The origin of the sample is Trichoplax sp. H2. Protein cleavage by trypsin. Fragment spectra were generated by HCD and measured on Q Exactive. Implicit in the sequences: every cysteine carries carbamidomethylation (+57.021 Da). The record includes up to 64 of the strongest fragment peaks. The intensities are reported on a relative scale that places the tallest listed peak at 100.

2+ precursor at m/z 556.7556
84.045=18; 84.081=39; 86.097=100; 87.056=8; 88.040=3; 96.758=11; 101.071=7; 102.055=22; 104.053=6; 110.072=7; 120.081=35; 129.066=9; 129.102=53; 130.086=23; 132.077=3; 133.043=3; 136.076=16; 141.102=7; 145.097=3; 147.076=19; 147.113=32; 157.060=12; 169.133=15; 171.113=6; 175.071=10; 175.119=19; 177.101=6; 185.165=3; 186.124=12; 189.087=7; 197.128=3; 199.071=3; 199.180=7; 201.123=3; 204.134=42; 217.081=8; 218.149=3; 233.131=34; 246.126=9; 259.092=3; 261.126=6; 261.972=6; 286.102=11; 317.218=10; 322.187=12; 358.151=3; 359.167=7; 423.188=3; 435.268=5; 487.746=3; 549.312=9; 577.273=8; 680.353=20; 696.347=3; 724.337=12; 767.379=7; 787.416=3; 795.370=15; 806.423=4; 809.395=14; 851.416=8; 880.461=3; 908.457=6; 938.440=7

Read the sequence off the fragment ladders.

Neutral mass 1111.497 Da (precursor m/z 556.7556, 2+).

y series, C-terminal end first, starting from the mass of water plus a proton (19.018):
y1 175.119: +156.101 = R
y2 322.187: +147.068 = F
y3 435.268: +113.081 = L/I
y4 549.312: +114.044 = N
y5 680.353: +131.041 = M
y6 809.395: +129.042 = E
y7 938.440: +129.045 = E
Gap from the last y ion to MH+: 174.06 = a gap consistent with S + S

Sequence with mass gaps: <174.06>EEMNLFR. Mass does not tell L from I, so L stands for either.

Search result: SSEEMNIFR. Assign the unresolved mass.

- SS: calculated 174.064, observed 174.06
Its calculated mass is 1111.497 Da, and the precursor gives 1111.497.

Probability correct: 0.99
Peak assignments: 175.119 = y_1, 322.187 = y_2, 435.268 = y_3, 549.312 = y_4, 680.353 = y_5, 809.395 = y_6, 938.440 = y_7, 175.071 = b_2, 157.060 = b_2-H2O, 286.102 = b_3-H2O, 147.076 = a_2, 84.045 = E-H2O immonium, 86.097 = L/I immonium, 87.056 = N immonium, 102.055 = E immonium, 104.053 = M immonium, 120.081 = F immonium
Probably mixed in: RSDFAFALGK/2 at m/z 556.30, with 147.113 = y_1, 204.134 = y_2, 317.218 = y_3, 359.167 = b_3, 577.273 = b_5, 724.337 = b_6, 908.457 = b_8